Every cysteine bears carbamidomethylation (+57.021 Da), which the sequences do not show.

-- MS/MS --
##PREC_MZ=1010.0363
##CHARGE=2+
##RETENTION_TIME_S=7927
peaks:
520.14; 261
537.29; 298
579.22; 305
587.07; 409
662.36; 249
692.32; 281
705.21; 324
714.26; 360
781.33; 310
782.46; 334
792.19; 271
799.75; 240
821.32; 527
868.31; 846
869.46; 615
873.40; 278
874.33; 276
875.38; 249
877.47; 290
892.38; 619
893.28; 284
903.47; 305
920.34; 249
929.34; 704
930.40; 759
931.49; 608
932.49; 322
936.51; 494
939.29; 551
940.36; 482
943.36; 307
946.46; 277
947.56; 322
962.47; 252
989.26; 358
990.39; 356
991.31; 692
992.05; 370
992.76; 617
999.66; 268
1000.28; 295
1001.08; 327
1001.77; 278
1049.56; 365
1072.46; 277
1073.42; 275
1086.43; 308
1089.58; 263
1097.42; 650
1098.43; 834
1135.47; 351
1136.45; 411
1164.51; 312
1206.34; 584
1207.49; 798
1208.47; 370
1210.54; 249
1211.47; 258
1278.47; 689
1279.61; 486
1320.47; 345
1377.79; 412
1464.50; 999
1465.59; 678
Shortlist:
1. QIITVSVNDLDSFGQGVAR [99%]
Modified residues: none | Molecular formula: C87H143N25O30 | Mass error: +7.3 ppm | Backbone bonds with an ion: 9 of 18 | Protein match: 23S rRNA (uracil(1939)-C(5))-methyltransferase RlmD (rlmD, Q8XED8) | Species: Escherichia coli
Peak labels: 1464.50 y14; 1278.47 y12; 1465.59 y14 isotope; 821.32 y8; 936.51 y9; 1279.61 y12 isotope; 1377.79 y13; 587.07 y6; 1049.56 y10; 782.46 y15++; 1001.08 p-H2O++; 1164.51 y11; 537.29 b5-H2O; 1001.77 p-NH3++

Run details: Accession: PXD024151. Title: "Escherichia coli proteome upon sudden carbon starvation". This one is from Escherichia coli. Peptides were generated by digestion with trypsin. Instrument used: LTQ Orbitrap Elite. Fragmentation used: CID. Fragment masses are of low resolution, good to about 0.5 m/z.